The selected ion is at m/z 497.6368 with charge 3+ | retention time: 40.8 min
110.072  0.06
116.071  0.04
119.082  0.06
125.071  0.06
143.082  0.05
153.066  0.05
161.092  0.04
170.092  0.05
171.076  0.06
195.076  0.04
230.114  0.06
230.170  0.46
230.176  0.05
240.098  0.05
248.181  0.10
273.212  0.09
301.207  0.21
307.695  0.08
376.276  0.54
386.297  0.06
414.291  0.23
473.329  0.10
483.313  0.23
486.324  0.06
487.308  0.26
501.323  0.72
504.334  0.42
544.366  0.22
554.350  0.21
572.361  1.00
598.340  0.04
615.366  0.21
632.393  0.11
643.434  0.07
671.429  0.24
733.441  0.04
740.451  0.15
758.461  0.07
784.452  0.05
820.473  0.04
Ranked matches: {"(+229.16)-ALSAVSTQQK(+229.16)": "99%"}
Molecular formula: C59[13C]8H117N15[15N]2O20 | Theoretical neutral mass: 1489.8870 Da | Precursor error: +1.1 ppm | Cleavages seen: 9 of 9 | Taxon: Homo sapiens | Observed mass: 1489.889 Da | Residues whose order the peaks leave open: none
Matched peaks: b4 = 572.361 | b3 = 501.323 | y1 = 376.276 | cleaved tag = 230.170 | y2 = 504.334 | y2-NH3 = 487.308 | b5 = 671.429 | b3-H2O = 483.313 | b2 = 414.291 | a4 = 544.366 | b4-H2O = 554.350 | y3-NH3 = 615.366 | b1 = 301.207 | b6-H2O = 740.451 | y3 = 632.393 | a3 = 473.329 | a1 = 273.212 | a5 = 643.434 | b6 = 758.461 | y2-H2O = 486.324 | a2 = 386.297 | int. TQ = 230.114 | y5 = 820.473 | y4 = 733.441

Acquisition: Species: Homo sapiens. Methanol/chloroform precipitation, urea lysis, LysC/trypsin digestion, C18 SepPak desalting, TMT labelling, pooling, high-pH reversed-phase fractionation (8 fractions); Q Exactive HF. The sample: run type: fraction series; material: cells; fraction: 6. The proteins were cleaved with trypsin. Fragmentation was carried out by HCD, with Q Exactive HF as the instrument.